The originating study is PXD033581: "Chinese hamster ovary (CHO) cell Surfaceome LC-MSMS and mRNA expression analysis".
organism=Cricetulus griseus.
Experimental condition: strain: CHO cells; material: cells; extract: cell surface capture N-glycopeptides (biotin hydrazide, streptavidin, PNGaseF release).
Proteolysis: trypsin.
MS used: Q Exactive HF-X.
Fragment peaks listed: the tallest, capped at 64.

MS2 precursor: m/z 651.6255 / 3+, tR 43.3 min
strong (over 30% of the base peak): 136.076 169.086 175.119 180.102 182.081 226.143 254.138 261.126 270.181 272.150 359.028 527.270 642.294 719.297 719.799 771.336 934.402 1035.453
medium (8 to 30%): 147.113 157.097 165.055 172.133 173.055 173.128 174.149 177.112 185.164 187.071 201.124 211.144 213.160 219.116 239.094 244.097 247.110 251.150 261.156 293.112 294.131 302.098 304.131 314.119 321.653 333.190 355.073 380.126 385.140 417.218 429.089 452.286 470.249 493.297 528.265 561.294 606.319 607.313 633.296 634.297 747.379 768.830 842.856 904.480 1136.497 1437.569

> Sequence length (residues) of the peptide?
It has 18 residues.

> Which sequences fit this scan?
- GVLM(+15.99)VGN(+0.98)ETTYEDGHGTR [95%]

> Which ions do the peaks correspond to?
175.119 (y1) | 333.190 (y3) | 470.249 (y4) | 527.270 (y5) | 642.294 (y6) | 321.653 (y6^2+) | 771.336 (y7) | 934.402 (y8) | 1035.453 (y9) | 1136.497 (y10) | 1437.569 (y13) | 719.297 (y13^2+) | 768.830 (y14^2+) | 157.097 (b2) | 270.181 (b3) | 417.218 (b4) | 452.286 (b5-CH4SO) | 173.055 (internal-GN(+0.98)) | 185.164 (internal-VL-CO) | 213.160 (internal-VL) | 219.116 (internal-M(+15.99)V-CO) | 247.110 (internal-M(+15.99)V) | 261.126 (internal-LM(+15.99)) | 293.112 (internal-YE) | 302.098 (internal-GN(+0.98)E) | 304.131 (internal-M(+15.99)VG) | 136.076 (imm Y) | 719.799 (y13^2+ M+1)